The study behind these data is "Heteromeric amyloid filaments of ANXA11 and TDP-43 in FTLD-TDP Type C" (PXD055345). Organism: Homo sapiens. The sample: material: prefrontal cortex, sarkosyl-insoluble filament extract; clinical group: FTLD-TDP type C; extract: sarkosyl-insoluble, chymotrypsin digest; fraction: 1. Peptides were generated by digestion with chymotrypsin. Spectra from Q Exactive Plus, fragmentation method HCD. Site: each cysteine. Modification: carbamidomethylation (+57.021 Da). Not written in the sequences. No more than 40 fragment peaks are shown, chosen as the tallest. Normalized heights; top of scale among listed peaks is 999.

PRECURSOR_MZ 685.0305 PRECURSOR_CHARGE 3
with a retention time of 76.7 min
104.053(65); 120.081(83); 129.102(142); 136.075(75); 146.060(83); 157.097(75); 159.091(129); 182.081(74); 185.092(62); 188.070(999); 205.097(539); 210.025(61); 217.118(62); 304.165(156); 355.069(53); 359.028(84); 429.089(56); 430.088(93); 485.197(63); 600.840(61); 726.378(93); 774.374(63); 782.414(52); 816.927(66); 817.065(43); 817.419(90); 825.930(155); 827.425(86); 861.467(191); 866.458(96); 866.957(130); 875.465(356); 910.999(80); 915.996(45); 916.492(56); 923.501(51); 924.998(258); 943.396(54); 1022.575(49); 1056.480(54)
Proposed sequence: SPNGEKLTPNQQRISVVW (90%)
Mods: none
Theoretical neutral mass: 2052.0752 Da
Mass error: -2.7 ppm
Matched intensity: 49%
Cleavages seen: 8 of 17
From protein: Neural cell adhesion molecule 1 (NCAM1, P13591)
Location: 56-73
Taxon: Homo sapiens
Observed mass: 2052.070 Da
Order not fixed by the main ion series: S1-P2, N3-E5, K6-L7, P9-I14
Identified fragments: [(205.097, "y1"), (875.465, "b16(2+)"), (924.998, "b17(2+)"), (304.165, "y2"), (825.930, "b15(2+)"), (866.957, "b16-NH3(2+)"), (159.091, "imm W"), (866.458, "b16-H2O(2+)"), (726.378, "b7"), (817.419, "b15-NH3(2+)"), (827.425, "b8"), (157.097, "a2"), (816.927, "b15-H2O(2+)"), (485.197, "b5"), (185.092, "b2"), (916.492, "b17-NH3(2+)"), (782.414, "b14(2+)"), (915.996, "b17-H2O(2+)")]